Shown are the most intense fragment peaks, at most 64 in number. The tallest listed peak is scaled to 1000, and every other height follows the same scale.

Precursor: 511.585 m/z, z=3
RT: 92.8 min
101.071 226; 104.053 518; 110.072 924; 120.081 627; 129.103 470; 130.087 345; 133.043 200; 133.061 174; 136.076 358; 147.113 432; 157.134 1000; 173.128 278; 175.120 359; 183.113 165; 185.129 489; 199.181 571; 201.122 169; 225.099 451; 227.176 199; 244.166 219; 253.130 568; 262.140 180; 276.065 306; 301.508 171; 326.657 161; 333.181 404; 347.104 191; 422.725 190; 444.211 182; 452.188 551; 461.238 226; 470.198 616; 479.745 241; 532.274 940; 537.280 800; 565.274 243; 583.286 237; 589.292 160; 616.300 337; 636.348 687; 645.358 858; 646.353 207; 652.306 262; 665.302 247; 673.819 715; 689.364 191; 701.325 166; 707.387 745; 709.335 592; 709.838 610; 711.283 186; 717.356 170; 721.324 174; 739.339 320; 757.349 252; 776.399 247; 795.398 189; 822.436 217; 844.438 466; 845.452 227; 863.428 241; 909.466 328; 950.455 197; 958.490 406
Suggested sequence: HSASSISSMLAQADK
Confidence: 99%
Runners-up: none in contention
Chemical formula: C62H105N19O24S; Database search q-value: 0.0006; Stretches of unproven order: H1-S2, A3-S5
Annotated peaks:
Q immonium	101.071
M immonium	104.053
H immonium	110.072
y1-H2O	129.103
y1-NH3	130.087
y1	147.113
b2	225.099
y2	262.140
b7-H2O 2+	326.657
y3	333.181
y4-NH3	444.211
b5-H2O	452.188
y4	461.238
b5	470.198
y5	532.274
b6-H2O	565.274
b6	583.286
y6	645.358
b7-H2O	652.306
b8-H2O	739.339
b8	757.349
y7	776.399
y8	863.428
y9	950.455

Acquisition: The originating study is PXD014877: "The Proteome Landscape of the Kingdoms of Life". Conditions of this sample: organism: Gallus gallus; fraction: high-pH fraction 7. Peptides were generated by digestion with trypsin. MS instrument: Q Exactive | fragmentation: HCD.